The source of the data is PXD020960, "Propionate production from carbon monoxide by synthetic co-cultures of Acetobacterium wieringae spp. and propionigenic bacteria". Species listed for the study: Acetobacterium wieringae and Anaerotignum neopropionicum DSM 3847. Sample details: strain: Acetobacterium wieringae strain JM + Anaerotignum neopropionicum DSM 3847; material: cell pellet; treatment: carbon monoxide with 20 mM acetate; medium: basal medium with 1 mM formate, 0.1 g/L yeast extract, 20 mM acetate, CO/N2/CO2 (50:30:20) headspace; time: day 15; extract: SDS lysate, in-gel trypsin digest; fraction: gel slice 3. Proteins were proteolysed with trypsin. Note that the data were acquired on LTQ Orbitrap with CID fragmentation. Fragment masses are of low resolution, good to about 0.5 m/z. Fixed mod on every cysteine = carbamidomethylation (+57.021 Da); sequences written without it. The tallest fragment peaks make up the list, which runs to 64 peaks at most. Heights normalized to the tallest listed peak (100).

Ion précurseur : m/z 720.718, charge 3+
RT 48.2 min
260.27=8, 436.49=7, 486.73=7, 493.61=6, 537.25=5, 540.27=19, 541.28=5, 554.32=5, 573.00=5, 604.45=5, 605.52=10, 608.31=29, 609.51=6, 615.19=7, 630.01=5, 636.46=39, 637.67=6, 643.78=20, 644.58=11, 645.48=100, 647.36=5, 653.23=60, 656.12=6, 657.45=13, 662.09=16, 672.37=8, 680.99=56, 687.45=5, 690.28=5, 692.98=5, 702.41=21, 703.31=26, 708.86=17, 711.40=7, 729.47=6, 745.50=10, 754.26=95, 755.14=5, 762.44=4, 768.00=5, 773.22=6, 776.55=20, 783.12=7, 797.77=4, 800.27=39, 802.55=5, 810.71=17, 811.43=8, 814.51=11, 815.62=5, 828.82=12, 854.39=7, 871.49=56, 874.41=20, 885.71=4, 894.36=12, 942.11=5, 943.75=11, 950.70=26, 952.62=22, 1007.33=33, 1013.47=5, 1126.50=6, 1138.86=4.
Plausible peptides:
- AANPDAIFAPGNFTESALIIK - high, 99%
Mods: none | Formula: C99H154N24O30 | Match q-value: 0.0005 | Precursor neutral mass: 2159.132 Da | Order taken from the database: A1-N3, P4-A6, P10-F13, T14-L18
Ion assignments: 645.48: y12²⁺, 754.26: y14²⁺, 653.23: b7, 871.49: b9, 680.99: y13²⁺, 636.46: y12-H2O²⁺ or b7-NH3, 800.27: b8, 1007.33: b20²⁺, 952.62: y18²⁺, 643.78: b13²⁺, 874.41: y8, 540.27: b6, 810.71: y15²⁺, 828.82: b17-H2O²⁺, 894.36: b18²⁺, 943.75: y18-H2O²⁺, 745.50: y14-H2O²⁺, 260.27: y2, 854.39: b9-NH3, 541.28: b6 iso1